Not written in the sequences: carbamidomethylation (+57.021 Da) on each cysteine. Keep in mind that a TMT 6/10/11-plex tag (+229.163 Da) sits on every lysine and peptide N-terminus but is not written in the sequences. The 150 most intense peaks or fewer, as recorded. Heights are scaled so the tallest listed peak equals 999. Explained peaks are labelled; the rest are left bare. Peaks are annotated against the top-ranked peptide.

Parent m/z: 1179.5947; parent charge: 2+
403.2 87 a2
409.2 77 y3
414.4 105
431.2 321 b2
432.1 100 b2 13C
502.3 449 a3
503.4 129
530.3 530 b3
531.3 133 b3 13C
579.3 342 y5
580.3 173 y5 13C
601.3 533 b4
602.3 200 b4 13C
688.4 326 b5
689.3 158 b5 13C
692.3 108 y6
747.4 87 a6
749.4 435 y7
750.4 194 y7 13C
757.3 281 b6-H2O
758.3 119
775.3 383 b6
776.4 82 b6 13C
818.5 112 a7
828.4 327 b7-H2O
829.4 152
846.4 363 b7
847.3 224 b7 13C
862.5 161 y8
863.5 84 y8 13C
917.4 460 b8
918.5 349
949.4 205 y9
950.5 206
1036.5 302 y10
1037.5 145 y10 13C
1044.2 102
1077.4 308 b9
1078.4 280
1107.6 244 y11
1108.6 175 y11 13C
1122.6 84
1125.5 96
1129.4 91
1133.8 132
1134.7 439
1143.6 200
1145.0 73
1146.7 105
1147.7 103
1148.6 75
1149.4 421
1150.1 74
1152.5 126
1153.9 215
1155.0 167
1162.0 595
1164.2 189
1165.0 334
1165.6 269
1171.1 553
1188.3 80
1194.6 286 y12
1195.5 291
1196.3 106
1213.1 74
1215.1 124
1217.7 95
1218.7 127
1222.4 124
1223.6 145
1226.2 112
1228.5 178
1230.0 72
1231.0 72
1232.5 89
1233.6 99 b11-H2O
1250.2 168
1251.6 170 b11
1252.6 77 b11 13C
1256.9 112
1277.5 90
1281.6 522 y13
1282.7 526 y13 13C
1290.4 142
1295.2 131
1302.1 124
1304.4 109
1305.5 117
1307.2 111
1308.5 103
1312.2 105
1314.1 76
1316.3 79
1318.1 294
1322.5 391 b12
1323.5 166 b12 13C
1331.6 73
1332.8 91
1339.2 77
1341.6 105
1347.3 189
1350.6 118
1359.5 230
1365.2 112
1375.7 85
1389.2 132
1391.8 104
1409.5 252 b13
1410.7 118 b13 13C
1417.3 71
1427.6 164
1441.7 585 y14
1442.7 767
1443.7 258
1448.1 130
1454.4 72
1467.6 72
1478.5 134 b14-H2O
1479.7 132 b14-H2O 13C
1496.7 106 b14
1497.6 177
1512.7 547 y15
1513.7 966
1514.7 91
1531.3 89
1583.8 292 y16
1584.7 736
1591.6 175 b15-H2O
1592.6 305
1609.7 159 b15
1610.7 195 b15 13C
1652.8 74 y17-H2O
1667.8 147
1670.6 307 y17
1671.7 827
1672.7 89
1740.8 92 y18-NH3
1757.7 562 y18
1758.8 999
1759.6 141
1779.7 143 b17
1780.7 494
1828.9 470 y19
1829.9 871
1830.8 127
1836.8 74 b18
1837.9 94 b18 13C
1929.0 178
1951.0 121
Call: SNVASSAACSSASSLGLGLAYR [high]
Modifications: only the fixed ones | Chemical formula: C95[13C]4H165N28[15N]O35S | Calculated mass: 2357.1848 Da | Error: -4.2 ppm | Share of listed intensity explained: 45% | Bonds covered: 18 of 21 | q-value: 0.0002 | Organism: Homo sapiens | Observed mass: 2357.175 Da | Stretches of unproven order: S1-N2, A20-R22

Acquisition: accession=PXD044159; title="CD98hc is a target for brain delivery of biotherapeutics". This sample is of Homo sapiens origin. The protein sample was treated with trypsin for digestion. Acquired on Orbitrap Fusion with CID. MS2 resolution: low (0.5 m/z tolerance).